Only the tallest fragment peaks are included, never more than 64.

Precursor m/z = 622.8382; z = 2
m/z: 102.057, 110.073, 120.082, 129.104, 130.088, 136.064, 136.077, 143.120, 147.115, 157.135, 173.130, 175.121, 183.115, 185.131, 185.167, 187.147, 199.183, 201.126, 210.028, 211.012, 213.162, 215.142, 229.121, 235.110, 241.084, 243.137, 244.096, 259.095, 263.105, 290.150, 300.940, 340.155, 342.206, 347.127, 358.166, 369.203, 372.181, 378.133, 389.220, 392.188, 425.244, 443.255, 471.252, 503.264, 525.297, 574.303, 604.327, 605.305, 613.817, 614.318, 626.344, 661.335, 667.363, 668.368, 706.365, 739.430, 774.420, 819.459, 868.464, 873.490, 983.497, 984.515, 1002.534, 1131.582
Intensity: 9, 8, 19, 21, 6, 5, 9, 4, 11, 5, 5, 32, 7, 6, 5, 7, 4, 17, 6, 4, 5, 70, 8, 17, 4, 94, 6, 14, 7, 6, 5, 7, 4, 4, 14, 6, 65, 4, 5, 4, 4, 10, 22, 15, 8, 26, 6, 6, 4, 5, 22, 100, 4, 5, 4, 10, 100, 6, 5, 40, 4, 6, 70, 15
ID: IEEVLSANVDR (99%)
Calculated mass: 1243.6408 Da | Matched intensity: 76% | Measured neutral mass: 1243.662 Da
Peaks accounted for:
  175.121 y1
  290.150 y2
  389.220 y3
  503.264 y4
  574.303 y5
  661.335 y6
  774.420 y7
  873.490 y8
  1002.534 y9
  1131.582 y10
  243.137 b2
  372.181 b3
  471.252 b4
  984.515 y9-H2O
  215.142 a2
  443.255 a4
  614.318 precursor-NH3^2
  173.130 int. LS-CO
  183.115 int. LS-H2O
  185.167 int. VL-CO
  201.126 int. LS
  213.162 int. VL
  229.121 int. EV
  241.084 int. EE-H2O
  259.095 int. EE
  340.155 int. EEV-H2O
  342.206 int. EVL
  358.166 int. EEV
  102.057 Imm-E

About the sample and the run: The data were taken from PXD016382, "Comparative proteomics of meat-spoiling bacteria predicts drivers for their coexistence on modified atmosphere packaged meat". Experimental condition: material: bacterial cells; medium: meat simulation medium; time: exponential growth phase. The proteins were cleaved with trypsin. Which instrument and fragmentation? Q Exactive HF-X and HCD.